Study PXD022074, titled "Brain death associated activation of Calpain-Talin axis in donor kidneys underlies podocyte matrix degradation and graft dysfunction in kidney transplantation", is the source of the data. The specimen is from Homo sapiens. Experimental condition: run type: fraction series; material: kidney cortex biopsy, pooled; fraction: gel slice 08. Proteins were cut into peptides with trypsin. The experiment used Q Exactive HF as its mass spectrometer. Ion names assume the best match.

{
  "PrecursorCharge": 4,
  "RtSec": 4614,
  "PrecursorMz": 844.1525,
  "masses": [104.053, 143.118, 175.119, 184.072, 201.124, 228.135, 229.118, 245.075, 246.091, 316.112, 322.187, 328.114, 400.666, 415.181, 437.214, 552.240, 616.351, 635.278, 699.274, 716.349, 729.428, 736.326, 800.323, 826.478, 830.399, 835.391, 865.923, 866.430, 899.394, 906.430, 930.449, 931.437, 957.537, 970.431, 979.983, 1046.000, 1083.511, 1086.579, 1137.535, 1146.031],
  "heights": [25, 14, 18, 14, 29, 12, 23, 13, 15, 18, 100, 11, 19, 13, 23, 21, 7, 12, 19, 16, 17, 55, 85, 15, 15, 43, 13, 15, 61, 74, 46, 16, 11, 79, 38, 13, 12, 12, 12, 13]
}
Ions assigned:
m/z 104.053: Imm-M
m/z 175.119: y_1
m/z 201.124: int(SL)
m/z 229.118: int(DL)
m/z 245.075: int(ED)
m/z 246.091: int(MN)
m/z 316.112: int(DAE)
m/z 322.187: y_2
m/z 400.666: y_6^2+
m/z 415.181: int(DAEV)
m/z 437.214: y_3
m/z 552.240: y_4
m/z 616.351: b_5
m/z 635.278: y_5-CH4SO
m/z 699.274: y_5
m/z 716.349: b_12^2+
m/z 729.428: b_6
m/z 736.326: y_6-CH4SO
m/z 800.323: y_6
m/z 830.399: b_14^2+
m/z 835.391: y_7-CH4SO
m/z 865.923: b_15^2+
m/z 866.430: b_15^2+ M+1
m/z 899.394: y_7
m/z 906.430: y_8-CH4SO
m/z 930.449: b_16^2+
m/z 957.537: b_8
m/z 970.431: y_8
m/z 979.983: b_17^2+
m/z 1083.511: y_9
m/z 1086.579: b_9
m/z 1137.535: b_20-NH3^2+
m/z 1146.031: b_20^2+
Top hit: KKMDLIDLEDETIDAEVMNSLAVTM(+15.99)DDFR - very strong, 99%
Theoretical neutral mass: 3372.5775 Da | Intensity explained: 91% | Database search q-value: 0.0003